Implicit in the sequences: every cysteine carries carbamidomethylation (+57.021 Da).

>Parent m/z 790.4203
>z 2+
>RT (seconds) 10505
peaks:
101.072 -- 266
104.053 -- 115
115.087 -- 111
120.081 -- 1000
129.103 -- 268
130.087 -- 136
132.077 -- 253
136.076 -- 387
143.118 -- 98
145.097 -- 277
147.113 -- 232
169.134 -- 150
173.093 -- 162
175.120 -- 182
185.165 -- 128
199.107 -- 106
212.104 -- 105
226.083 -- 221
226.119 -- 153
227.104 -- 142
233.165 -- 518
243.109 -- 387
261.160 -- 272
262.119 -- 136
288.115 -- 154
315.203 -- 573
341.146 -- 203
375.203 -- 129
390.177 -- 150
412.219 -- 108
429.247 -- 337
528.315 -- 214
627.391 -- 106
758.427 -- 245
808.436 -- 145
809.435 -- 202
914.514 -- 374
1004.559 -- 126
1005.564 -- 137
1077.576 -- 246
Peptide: LFNQYGVMVVNPAK
Probability correct: 99%
Molecular formula: C73H114N18O19S
Precursor mass error: +2.0 ppm
Bond coverage: 9 of 13
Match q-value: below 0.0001
Organism: Bordetella bronchiseptica
Precursor neutral mass: 1578.826 Da
Order not fixed by the main ion series: L1-F2, G6-V7, M8-V9, P12-A13
Marked peaks: imm Q at 101.07 | imm M at 104.05 | imm F at 120.08 | y1-H2O at 129.10 | y1-NH3 at 130.09 | imm Y at 136.08 | y1 at 147.11 | internal NP at 212.10 | a2 at 233.17 | internal NQ at 243.11 | b2 at 261.16 | internal FN at 262.12 | y3 at 315.20 | b3 at 375.20 | internal FNQ at 390.18 | y4-NH3 at 412.22 | y4 at 429.25 | y5 at 528.32 | y7 at 758.43 | y9 at 914.51 | y10 at 1077.58

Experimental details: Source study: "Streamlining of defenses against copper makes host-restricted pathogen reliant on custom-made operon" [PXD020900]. In terms of species, the sample is from Bordetella bronchiseptica. Sample conditions: material: cells; medium: Stainer-Scholte medium. Protease used: trypsin. MS used: Q Exactive.